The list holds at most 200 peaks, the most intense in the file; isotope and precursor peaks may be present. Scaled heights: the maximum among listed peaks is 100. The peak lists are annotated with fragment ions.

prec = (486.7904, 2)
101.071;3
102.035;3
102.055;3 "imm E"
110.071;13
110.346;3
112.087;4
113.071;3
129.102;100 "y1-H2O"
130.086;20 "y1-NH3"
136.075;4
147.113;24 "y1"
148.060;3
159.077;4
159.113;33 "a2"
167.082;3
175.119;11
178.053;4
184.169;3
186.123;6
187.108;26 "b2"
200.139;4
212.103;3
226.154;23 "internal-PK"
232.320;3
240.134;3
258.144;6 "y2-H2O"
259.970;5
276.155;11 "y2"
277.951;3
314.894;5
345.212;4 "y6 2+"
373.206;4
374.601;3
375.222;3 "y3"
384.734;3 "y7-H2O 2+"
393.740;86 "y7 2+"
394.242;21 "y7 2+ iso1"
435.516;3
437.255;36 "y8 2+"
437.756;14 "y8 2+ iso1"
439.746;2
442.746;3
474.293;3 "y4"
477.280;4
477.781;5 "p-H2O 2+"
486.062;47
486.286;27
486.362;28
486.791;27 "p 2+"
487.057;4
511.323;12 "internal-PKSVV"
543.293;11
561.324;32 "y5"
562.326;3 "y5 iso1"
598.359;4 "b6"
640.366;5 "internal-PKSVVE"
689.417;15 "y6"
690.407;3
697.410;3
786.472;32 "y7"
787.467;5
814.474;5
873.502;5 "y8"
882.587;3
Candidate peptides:
* VSPKSVVEK | confident, 99%
PTMs: none | Calculated mass: 971.5651 Da | Share of listed intensity explained: 69% | Bonds covered: 8 of 8 | Protein match: Calcium-binding tyrosine phosphorylation-regulated protein (CABYR, O75952) | Protein positions: 342-350 | Neutral mass: 971.566 Da | Stretches of unproven order: none

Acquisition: Biological source: Homo sapiens. Sample conditions: material: ejaculated spermatozoa. Proteolysis was carried out with trypsin. Fragmentation | HCD.